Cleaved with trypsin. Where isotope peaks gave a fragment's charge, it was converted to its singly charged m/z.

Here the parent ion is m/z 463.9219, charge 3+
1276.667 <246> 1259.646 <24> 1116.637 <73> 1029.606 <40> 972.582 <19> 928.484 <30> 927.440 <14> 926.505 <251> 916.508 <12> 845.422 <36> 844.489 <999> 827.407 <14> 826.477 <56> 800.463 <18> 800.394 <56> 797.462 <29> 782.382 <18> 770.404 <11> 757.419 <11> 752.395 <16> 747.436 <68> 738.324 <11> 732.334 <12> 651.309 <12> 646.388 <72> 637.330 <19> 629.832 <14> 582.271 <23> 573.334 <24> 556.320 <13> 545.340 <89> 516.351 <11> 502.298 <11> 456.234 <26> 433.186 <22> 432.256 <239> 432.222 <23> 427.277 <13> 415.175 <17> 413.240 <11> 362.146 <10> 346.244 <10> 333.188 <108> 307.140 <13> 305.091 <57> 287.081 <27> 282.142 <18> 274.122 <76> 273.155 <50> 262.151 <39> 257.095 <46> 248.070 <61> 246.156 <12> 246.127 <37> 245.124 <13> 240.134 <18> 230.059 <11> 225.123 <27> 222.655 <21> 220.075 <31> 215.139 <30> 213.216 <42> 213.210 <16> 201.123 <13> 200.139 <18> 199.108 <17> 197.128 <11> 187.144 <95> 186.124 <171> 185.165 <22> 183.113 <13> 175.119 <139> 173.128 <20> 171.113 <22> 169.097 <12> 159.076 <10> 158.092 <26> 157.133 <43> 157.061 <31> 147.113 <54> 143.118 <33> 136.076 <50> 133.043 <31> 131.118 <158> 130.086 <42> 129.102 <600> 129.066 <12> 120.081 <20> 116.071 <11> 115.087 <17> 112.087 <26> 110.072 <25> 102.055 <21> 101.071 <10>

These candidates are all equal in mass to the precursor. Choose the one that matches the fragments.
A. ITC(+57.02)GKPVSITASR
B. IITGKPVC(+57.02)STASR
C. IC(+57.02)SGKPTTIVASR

C, namely IC(+57.02)SGKPTTIVASR.

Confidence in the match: high
Ions assigned: immonium R-NH3 (112.087); immonium C(cam) (133.043); VA-CO internal (143.118); y(1)-NH3+ (158.092); AS internal (159.076); VA internal (171.113); y(1)+ (175.119); GK internal (186.124); TI-CO internal (187.144); TI-H2O internal (197.128); PT internal (199.108); TI internal (215.139); C(+57.02)S-CO internal (220.075); C(+57.02)S-H2O internal (230.059); y(2)-NH3+ (245.124); a(2)+ (246.127); C(+57.02)S internal (248.070); y(2)+ (262.151); SGK internal (273.155); b(2)+ (274.122); C(+57.02)SG-H2O internal (287.081); C(+57.02)SG internal (305.091); y(3)+ (333.188); PTTI internal (413.240); y(4)+ (432.256); C(+57.02)SGK internal (433.186); y(5)+ (545.340); y(12)-H2O++ (629.832); y(6)+ (646.388); y(7)+ (747.436); y(8)-H2O+ (826.477); b(8)-H2O+ (827.407); y(8)+ (844.489); b(8)+ (845.422); y(9)+ (972.582); y(10)+ (1029.606); y(11)+ (1116.637); y(12)-NH3+ (1259.646); y(12)+ (1276.667)